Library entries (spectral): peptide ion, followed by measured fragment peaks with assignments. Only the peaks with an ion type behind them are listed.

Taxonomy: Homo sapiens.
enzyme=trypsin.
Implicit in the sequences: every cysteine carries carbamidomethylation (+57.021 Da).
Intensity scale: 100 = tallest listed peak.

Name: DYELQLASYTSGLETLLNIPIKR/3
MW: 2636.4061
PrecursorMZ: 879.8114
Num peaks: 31
251.10 28 a2
279.10 18 b2
371.19 6 int. ELQ
408.14 74 b3
423.18 4 int. ASYT
493.23 5 a4
513.35 32 y4
521.22 36 b4
631.27 4 b5-H2O
649.29 23 b5
740.47 4 y6
744.35 8 b6-H2O
762.36 31 b6
777.96 15 y14 2+
833.41 5 b7
873.81 4 precursor-H2O 3+
929.51 7 y17-H2O 2+
966.64 6 y8
1067.69 6 y9
1115.64 22 y20 2+
1196.74 9 y10
1366.84 10 y12
1453.88 20 y13
1717.98 22 y15
1805.02 30 y16
1876.06 92 y17
1989.14 100 y18
2099.18 31 y19-H2O
2117.20 89 y19
2212.26 9 y20-H2O
2359.33 14 y21
Confidence in the match: 99%